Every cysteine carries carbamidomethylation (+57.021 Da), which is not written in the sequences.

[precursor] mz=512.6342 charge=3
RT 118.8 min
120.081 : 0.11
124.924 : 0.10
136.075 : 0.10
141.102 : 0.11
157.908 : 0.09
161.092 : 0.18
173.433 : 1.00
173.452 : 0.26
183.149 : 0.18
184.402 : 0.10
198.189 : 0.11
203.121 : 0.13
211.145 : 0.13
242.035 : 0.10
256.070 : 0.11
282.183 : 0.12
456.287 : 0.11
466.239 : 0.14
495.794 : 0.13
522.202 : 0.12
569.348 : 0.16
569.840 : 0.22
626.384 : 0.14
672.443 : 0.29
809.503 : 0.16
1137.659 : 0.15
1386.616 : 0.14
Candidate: TSPLASGIHSLLALR
How sure: tentative, 60%
Measured neutral mass: 1534.881 Da
Peak assignments:
ion	m/z
a2	161.092
int. PLA	282.183
y11(2+)	569.348
y6	672.443
y7	809.503
y11	1137.659

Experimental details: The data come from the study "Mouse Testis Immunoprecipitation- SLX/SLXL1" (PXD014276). Derived from Mus musculus. Digested with trypsin. Frag. method: HCD.